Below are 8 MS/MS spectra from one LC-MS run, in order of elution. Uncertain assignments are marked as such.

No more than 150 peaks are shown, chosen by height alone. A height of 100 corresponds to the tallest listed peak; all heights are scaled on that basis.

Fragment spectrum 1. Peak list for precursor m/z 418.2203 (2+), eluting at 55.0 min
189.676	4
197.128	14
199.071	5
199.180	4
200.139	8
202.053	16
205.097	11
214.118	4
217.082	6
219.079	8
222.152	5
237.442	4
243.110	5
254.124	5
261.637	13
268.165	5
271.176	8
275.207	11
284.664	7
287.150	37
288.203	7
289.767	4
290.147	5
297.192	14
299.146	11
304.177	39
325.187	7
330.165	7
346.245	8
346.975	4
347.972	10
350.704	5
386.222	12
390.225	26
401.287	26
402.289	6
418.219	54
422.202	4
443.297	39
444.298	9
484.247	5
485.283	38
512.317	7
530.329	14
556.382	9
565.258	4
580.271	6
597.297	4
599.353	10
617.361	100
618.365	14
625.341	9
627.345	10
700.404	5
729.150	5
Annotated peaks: 288.203 (y2+); 401.287 (y3+); 530.329 (y4+); 617.361 (y5+); 219.079 (b2+); 271.176 (y2-NH3+); 512.317 (y4-H2O+); 599.353 (y5-H2O+); 386.222 (precursor-CH4SO++); 418.219 (precursor++); 330.165 (internal-SEL); 402.289 (y3+ isotope); 618.365 (y5+ isotope)
Top candidate: AM(+15.99)SELLR
Chance of being right: 0.99
Precursor error: -1.1 ppm
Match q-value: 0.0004
Protein match: Nucleoside triphosphate pyrophosphohydrolase (mazG, Q8KAR9)

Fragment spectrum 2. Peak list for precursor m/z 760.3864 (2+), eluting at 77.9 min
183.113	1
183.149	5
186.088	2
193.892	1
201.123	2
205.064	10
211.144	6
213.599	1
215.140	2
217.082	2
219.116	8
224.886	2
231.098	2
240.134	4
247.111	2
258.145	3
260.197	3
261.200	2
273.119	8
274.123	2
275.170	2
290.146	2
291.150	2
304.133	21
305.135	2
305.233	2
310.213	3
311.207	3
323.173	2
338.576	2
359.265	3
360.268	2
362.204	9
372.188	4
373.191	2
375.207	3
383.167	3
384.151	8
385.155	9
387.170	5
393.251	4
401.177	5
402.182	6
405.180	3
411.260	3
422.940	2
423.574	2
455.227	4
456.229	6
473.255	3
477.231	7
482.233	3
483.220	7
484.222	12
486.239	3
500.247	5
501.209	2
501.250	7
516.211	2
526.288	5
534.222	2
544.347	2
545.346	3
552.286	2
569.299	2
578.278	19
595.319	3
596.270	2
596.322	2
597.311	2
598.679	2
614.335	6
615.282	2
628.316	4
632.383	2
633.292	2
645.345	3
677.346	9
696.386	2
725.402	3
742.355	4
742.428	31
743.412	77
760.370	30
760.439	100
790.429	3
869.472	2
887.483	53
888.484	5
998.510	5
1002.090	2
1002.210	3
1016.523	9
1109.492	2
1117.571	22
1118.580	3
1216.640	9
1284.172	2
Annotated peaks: 275.170 (y2+); 362.204 (y3+); 477.231 (y4+); 578.278 (y5+); 677.346 (y6+); 790.429 (y7+); 887.483 (y8+); 1016.523 (y9+); 1117.571 (y10+); 1216.640 (y11+); 304.133 (b3+); 633.292 (b6+); 258.145 (y2-NH3+); 869.472 (y8-H2O+); 998.510 (y9-H2O+); 500.247 (y9-NH3++); 240.134 (b3-CH4SO+); 486.239 (b5-H2O+); 615.282 (b6-H2O+); 310.213 (internal-PLV); 405.180 (internal-GM(+15.99)VT); 411.260 (internal-PLVT); 526.288 (internal-PLVTD); 305.135 (b3+ isotope); 888.484 (y8+ isotope); 1118.580 (y10+ isotope)
Top candidate: VGM(+15.99)VTEPLVTDSQK
Chance of being right: 0.99
Precursor error: -1.1 ppm
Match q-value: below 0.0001
Protein match: ExbD/TolR family protein (CT0634, Q8KEQ2)

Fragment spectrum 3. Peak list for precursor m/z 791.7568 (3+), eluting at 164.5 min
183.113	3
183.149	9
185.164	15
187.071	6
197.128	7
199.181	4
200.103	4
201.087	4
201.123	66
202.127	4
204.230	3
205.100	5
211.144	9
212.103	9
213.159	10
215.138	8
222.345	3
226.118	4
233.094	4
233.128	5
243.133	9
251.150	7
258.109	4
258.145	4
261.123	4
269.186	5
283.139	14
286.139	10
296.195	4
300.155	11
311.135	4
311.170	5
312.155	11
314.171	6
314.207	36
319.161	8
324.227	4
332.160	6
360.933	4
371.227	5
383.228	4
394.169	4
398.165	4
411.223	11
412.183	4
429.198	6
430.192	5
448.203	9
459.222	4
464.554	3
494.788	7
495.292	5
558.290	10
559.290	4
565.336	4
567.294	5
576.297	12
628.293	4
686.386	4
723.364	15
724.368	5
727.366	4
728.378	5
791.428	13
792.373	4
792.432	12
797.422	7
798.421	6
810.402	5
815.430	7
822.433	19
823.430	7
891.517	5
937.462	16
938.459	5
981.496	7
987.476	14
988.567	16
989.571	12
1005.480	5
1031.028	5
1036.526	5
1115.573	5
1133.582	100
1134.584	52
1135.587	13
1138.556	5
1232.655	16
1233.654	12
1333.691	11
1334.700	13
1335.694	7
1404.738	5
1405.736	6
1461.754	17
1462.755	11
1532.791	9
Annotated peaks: 319.161 (y3+); 448.203 (y4+); 576.297 (y5+); 723.364 (y6+); 822.433 (y7+); 937.462 (y8+); 1036.526 (y9+); 1133.582 (y10+); 567.294 (y10++); 1232.655 (y11+); 1333.691 (y12+); 1404.738 (y13+); 1461.754 (y14+); 1532.791 (y15+); 201.123 (b2+); 314.207 (b3+); 430.192 (y4-H2O+); 558.290 (y5-H2O+); 1115.573 (y10-H2O+); 183.113 (b2-H2O+); 296.195 (b3-H2O+); 185.164 (internal-IV-CO); 187.071 (internal-GE); 197.128 (internal-VP); 200.103 (internal-AGA); 201.087 (internal-EA); 213.159 (internal-IV); 215.138 (internal-EL-CO); 243.133 (internal-EL); 258.109 (internal-EAG); 258.145 (internal-KE); 286.139 (internal-VGE); 300.155 (internal-GEL); 312.155 (internal-PVD); 314.171 (internal-LEA); 411.223 (internal-VPVD); 429.198 (internal-GELE); 686.386 (internal-PVDVFK); 202.127 (b2+ isotope); 559.290 (y5-H2O+ isotope); 724.368 (y6+ isotope); 823.430 (y7+ isotope); 938.459 (y8+ isotope); 1134.584 (y10+ isotope); 1135.587 (y10+ 2nd isotope); 1233.654 (y11+ isotope); 1334.700 (y12+ isotope); 1335.694 (y12+ 2nd isotope); 1405.736 (y13+ isotope); 1462.755 (y14+ isotope)
Top candidate: SLIVGELEAGATVPVDVFKEGDK
Chance of being right: 0.99
Precursor error: +0.4 ppm
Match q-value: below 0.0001
Protein match: Large ribosomal subunit protein uL3 (rplC, Q8KAH2)

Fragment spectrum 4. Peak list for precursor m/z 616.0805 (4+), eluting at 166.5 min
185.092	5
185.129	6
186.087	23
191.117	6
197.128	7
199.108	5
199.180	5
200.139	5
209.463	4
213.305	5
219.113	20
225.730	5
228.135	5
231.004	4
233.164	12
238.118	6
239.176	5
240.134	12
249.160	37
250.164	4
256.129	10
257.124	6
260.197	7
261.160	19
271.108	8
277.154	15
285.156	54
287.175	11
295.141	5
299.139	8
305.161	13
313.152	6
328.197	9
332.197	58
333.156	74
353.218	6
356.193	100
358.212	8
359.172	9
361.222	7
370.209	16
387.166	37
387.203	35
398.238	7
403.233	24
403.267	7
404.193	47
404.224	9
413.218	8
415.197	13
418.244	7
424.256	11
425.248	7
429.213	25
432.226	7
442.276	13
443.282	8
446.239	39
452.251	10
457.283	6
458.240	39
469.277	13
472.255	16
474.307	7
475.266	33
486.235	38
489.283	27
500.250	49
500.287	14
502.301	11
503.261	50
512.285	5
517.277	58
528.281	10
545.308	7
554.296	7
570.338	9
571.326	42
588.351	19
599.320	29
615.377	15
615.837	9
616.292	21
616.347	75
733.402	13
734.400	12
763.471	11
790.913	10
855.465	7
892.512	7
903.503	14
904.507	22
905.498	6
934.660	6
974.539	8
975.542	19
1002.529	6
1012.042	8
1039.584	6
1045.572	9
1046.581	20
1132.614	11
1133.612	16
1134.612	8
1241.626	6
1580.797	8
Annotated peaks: 260.197 (y2+); 763.471 (y6+); 892.512 (y7+); 1039.584 (y8+); 1241.626 (y10+); 452.251 (y11+++); 790.913 (y13++); 277.154 (b2+); 554.296 (b9++); 1002.529 (y17-H2O++); 249.160 (a2+); 250.164 (a2+ isotope)
Top candidate: LYYLEAKPEISDFEFDKLLK
Chance of being right: 0.90
Precursor error: +4.1 ppm
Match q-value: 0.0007
Protein match: DNA ligase (ligA, Q8KF74)

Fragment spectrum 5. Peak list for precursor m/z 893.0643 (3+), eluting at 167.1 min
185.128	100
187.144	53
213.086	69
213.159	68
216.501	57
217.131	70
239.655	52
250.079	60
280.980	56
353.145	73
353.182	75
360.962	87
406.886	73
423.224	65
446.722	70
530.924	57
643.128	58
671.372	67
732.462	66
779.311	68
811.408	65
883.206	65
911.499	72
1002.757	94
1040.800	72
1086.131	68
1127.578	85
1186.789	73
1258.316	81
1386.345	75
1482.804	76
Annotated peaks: 423.224 (y3+); 811.408 (y7+); 185.128 (b2+); 353.182 (b4-H2O+)
Top candidate: AIDAMKEVEAM(+15.99)GMTGDEAVM(+15.99)AAFEK
Chance of being right: 0.20
Competing matches: AIDAMKEVEAMGM(+15.99)TGDEAVM(+15.99)AAFEK (0.15); AIDAM(+15.99)KEVEAMGMTGDEAVM(+15.99)AAFEK (0.15); another sequence or form (0.50)

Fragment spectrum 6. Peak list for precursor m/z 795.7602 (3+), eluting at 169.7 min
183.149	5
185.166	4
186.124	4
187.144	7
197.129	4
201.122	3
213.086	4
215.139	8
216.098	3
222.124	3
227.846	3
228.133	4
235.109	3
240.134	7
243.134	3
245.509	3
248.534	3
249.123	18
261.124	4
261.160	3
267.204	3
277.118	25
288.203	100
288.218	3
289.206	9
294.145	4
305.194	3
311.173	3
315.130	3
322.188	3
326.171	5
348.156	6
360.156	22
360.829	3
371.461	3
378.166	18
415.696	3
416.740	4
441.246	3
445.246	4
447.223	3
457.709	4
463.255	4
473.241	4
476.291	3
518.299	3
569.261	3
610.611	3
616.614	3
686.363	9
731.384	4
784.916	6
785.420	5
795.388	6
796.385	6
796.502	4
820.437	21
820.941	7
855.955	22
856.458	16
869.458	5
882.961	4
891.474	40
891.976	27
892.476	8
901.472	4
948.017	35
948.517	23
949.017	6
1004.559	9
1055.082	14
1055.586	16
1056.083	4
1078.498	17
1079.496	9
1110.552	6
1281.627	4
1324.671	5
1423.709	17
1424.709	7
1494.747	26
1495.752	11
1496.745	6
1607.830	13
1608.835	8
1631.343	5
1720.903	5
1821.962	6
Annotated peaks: 288.203 (y2+); 686.363 (y5+); 784.916 (y13++); 820.437 (y14++); 855.955 (y15++); 891.474 (y16++); 948.017 (y17++); 1004.559 (y18++); 1055.082 (y19++); 277.118 (b2+); 378.166 (b3+); 1110.552 (y9-NH3+); 1324.671 (y11-NH3+); 882.961 (y16-NH3++); 360.156 (b3-H2O+); 473.241 (b4-H2O+); 249.123 (a2+); 187.144 (internal-TL-CO); 197.129 (internal-TL-H2O); 215.139 (internal-TL); 228.133 (internal-NI); 289.206 (y2+ isotope); 785.420 (y13++ isotope); 820.941 (y14++ isotope); 856.458 (y15++ isotope); 891.976 (y16++ isotope); 892.476 (y16++ 2nd isotope); 948.517 (y17++ isotope); 949.017 (y17++ 2nd isotope); 1055.586 (y19++ isotope); 1056.083 (y19++ 2nd isotope)
Top candidate: FETLLAAANITINGNRPWDIR
Chance of being right: 0.90
Precursor error: -0.5 ppm
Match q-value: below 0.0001
Protein match: Cyclopropane-fatty-acyl-phospholipid synthase (cfa1, Q4W549)

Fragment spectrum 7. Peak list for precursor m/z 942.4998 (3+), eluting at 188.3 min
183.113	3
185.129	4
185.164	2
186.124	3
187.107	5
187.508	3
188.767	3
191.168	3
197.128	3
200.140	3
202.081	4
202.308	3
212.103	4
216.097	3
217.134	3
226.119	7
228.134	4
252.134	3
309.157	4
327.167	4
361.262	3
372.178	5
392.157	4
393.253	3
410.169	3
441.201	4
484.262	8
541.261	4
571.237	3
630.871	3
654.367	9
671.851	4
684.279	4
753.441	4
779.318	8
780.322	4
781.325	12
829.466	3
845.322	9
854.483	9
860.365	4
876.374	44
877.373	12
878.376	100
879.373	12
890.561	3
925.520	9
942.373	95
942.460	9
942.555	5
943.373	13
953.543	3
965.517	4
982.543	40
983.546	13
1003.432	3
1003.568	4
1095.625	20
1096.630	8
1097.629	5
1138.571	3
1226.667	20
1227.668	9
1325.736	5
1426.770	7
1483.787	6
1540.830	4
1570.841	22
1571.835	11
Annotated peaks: 484.262 (y4+); 654.367 (y6+); 753.441 (y7+); 854.483 (y8+); 925.520 (y9+); 982.543 (y10+); 1095.625 (y11+); 1226.667 (y12+); 1325.736 (y13+); 1426.770 (y14+); 1570.841 (y16+); 965.517 (y10-NH3+); 226.119 (b3-H2O+); 541.261 (b6-NH3+); 1138.571 (b11-H2O+); 372.178 (internal-LEE); 983.546 (y10+ isotope); 1096.630 (y11+ isotope); 1097.629 (y11+ 2nd isotope); 1227.668 (y12+ isotope); 1571.835 (y16+ isotope)
Top candidate: GSVSNLEELLNVSGTVMLGATVGIAHTR
Chance of being right: 0.90
Precursor error: +0.8 ppm
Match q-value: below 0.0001
Protein match: Glutamine--fructose-6-phosphate aminotransferase [isomerizing] (glmS, Q8KG38)

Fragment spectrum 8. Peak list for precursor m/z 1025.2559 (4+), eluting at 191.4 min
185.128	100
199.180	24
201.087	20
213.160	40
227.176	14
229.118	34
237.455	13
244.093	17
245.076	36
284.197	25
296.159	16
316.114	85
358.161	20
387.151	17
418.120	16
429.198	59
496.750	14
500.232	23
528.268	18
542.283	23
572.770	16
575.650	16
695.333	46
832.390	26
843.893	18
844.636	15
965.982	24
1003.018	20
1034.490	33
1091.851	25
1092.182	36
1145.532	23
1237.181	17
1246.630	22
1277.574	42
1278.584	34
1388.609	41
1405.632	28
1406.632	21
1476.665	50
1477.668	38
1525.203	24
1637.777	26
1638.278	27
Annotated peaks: 695.333 (y7+); 832.390 (y8+); 1034.490 (y10+); 1277.574 (y12+); 1405.632 (y13+); 1476.665 (y14+); 1091.851 (y28+++); 185.128 (b2+); 542.283 (b5+); 1145.532 (y11-NH3+); 572.770 (y11-H2O++); 1388.609 (y13-NH3+); 843.893 (y16-NH3++); 1246.630 (b21-NH3++); 199.180 (internal-LL-CO); 201.087 (internal-EA); 213.160 (internal-IV); 227.176 (internal-LL); 229.118 (internal-LD); 244.093 (internal-EN); 245.076 (internal-DE); 284.197 (internal-AIV); 316.114 (internal-DEA); 358.161 (internal-LDE); 429.198 (internal-LDEA); 1092.182 (y28+++ isotope); 1278.584 (y12+ isotope); 1406.632 (y13+ isotope); 1477.668 (y14+ isotope)
Top candidate: ALLDEAIVLIEDEDRYLFFENLAQDQTTHGGTFGEK
Chance of being right: 0.90
Precursor error: +1.0 ppm
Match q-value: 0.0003
Protein match: Alpha-amylase family protein (CT0304, Q8KFM2)

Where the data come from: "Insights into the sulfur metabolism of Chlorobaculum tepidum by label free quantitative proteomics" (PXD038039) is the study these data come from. The sample was taken from Chlorobaculum tepidum TLS. Experimental condition: material: whole cell lysate; time: 40 hours post incubation. Digest: trypsin. Which fragmentation method? HCD.